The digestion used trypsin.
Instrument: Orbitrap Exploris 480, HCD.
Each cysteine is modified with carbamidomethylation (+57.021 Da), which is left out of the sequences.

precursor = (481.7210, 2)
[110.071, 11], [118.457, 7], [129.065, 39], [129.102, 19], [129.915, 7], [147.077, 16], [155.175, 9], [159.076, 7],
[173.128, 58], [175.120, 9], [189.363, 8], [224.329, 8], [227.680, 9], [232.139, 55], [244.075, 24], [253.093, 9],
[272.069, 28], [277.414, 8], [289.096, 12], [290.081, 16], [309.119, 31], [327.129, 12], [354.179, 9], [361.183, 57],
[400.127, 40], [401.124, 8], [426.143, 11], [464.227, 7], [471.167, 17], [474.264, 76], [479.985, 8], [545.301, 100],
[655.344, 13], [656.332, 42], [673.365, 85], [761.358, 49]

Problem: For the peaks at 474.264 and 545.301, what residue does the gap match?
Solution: The step is 71.037; alanine (A) has residue mass 71.037 and matches it.

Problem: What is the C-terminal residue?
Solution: R (arginine).

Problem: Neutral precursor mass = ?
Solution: From (m/z − 1.00728) × 2 we get 961.427 Da.

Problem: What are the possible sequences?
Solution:
#1 ECQALEGR [0.99]

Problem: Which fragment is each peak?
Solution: [(175.120, "y1"), (232.139, "y2"), (272.069, "b2-H2O"), (289.096, "internal CQ"), (290.081, "b2"), (361.183, "y3"), (400.127, "b3-H2O"), (471.167, "b4-H2O"), (474.264, "y4"), (545.301, "y5"), (655.344, "y6-H2O"), (656.332, "y6-NH3"), (673.365, "y6")]

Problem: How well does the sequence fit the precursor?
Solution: Using the theoretical m/z of 481.7216, one obtains an error of -1.3 ppm.

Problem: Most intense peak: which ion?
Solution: m/z 545.301 is assigned as y5, that is, the last 5 residues (ALEGR), charge 1+.